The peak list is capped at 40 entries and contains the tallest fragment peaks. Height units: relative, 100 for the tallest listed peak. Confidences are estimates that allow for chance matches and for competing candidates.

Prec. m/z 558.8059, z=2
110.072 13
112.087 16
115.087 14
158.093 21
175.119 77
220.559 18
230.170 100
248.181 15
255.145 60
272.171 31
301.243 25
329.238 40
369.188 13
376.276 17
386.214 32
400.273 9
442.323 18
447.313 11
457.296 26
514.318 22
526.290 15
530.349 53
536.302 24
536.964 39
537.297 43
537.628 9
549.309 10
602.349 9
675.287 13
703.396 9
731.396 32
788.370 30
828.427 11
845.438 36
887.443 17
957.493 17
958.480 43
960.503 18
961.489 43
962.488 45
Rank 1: [TMT6plex]-VIC[Carbamidomethyl]ENPR 0.99
Monoisotopic mass: 1115.5960 Da; Precursor mass error: +1.1 ppm; Intensity explained: 51%; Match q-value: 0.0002; From protein: Large ribosomal subunit protein bL36 (rpmJ, A0A6P1ZE56); Organism: Oceanidesulfovibrio marinus; Neutral mass: 1115.597 Da; Residues the ladder does not order: none
Labelled peaks:
112.087,immonium R-17
158.093,y1-17
175.119,y1
230.170,intact tag
255.145,y2-17
272.171,y2
301.243,a1
329.238,b1
369.188,y3-17
386.214,y3
442.323,b2
602.349,b3
675.287,y5
703.396,a4
731.396,b4
788.370,y6
845.438,b5

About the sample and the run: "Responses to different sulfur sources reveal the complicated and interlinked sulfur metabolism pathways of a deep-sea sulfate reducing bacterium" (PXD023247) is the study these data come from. Sample organism: Oceanidesulfovibrio marinus. Sample conditions: run type: fraction series; strain: CS1; material: cells. The peptides result from digestion with trypsin. Fragmentation: HCD; instrument: Q Exactive Plus.